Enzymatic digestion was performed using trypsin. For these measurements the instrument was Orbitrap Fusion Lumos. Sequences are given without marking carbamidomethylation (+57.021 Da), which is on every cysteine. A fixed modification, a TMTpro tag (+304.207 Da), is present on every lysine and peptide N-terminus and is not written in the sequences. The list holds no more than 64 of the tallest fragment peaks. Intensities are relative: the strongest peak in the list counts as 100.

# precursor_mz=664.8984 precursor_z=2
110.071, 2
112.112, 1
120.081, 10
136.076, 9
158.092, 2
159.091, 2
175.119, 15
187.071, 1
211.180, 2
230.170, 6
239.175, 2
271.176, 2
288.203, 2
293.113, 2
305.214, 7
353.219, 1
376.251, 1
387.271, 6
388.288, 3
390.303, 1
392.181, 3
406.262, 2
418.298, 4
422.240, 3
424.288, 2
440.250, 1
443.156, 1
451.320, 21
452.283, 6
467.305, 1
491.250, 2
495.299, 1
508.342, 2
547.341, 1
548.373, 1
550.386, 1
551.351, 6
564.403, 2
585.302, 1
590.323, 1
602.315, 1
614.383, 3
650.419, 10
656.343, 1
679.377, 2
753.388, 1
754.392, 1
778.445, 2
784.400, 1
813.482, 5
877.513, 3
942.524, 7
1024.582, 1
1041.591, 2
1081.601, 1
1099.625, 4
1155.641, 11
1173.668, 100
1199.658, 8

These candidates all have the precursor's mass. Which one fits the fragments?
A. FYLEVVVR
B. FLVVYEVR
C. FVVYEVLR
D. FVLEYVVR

C, sequence FVVYEVLR.

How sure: 0.99
Fragment annotation:
ion	m/z
y1+ +R	175.119
y2+ +L	288.203
y3+ +V	387.271
y5+ +YE	679.377
y6+ +V	778.445
y7+ +V	877.513
b1+ +F	452.283
b2+ +V	551.351
b3+ +V	650.419
b4+ +Y	813.482
b5+ +E	942.524
b6+ +V	1041.591
y1-NH3+	158.092
y2-NH3+	271.176
a1+	424.288
internal VYE	392.181
internal VVYE	491.250
immonium F	120.081
immonium Y	136.076
intact tag	305.214